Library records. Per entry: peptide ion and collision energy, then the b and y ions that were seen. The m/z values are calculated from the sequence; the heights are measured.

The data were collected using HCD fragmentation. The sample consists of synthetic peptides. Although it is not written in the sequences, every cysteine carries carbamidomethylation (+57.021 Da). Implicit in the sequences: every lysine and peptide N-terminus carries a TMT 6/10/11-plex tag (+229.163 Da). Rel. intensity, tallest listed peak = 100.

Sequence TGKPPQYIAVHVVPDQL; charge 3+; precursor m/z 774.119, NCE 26
260.160 8.00 y2; 373.252 2.00 b3^2+; 375.187 3.00 y3; 472.240 87.99 y4; 534.334 2.00 b6^2+;
571.309 10.00 y5; 615.866 3.00 b7^2+; 672.408 5.00 b8^2+; 707.927 13.00 b9^2+; 745.497 4.00 b3;
757.461 40.99 b10^2+; 807.436 3.00 y7; 825.990 39.99 b11^2+; 875.524 50.00 b12^2+; 925.059 100.00 b13^2+;
1513.914 2.00 b10

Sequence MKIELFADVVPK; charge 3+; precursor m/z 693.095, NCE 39
237.168 5.00 y2^2+; 359.738 8.00 b2^2+; 361.211 4.00 b1; 376.276 18.01 y1; 416.280 7.00 b3^2+;
473.328 100.00 y2; 480.801 52.98 b4^2+; 537.343 23.00 b5^2+; 572.397 10.00 y3; 610.878 18.01 b6^2+;
646.396 8.00 b7^2+; 671.465 5.00 y4; 703.910 79.98 b8^2+; 718.469 5.00 b2; 753.444 5.00 b9^2+;
786.492 3.00 y5; 831.553 3.00 b3; 857.529 4.00 y6; 960.595 12.00 b4; 1004.598 2.00 y7;
1073.679 4.00 b5; 1220.748 3.00 b6; 1291.785 2.00 b7; 1406.812 12.00 b8; 1505.880 2.00 b9

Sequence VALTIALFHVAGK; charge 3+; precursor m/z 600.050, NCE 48
329.239 28.00 b1; 376.276 20.00 y1; 400.276 46.00 b2; 433.297 38.99 y2; 504.334 93.02 y3;
513.360 49.00 b3; 603.403 42.99 y4; 614.407 100.00 b4; 727.492 54.00 b5; 740.462 8.00 y5;
798.529 79.00 b6; 911.613 20.00 b7; 1058.681 3.00 b8

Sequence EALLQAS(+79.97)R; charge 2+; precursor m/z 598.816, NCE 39
175.119 60.99 y1; 359.213 37.01 b1; 430.250 50.98 b2; 543.334 100.00 b3; 656.418 64.99 b4;
784.477 29.00 b5; 855.514 3.00 b6; 1022.512 3.00 b7

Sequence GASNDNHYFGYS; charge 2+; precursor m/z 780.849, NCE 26
269.113 2.00 y2; 326.135 2.00 y3; 463.220 98.00 b7^2+; 473.203 5.00 y4; 544.752 100.00 b8^2+;
618.286 70.02 b9^2+; 636.266 7.00 y5; 646.797 79.98 b10^2+; 674.331 22.00 b5; 728.328 62.99 b11^2+;
773.325 4.00 y6; 788.374 37.99 b6; 887.368 7.00 y7; 925.432 36.01 b7; 1088.496 15.00 b8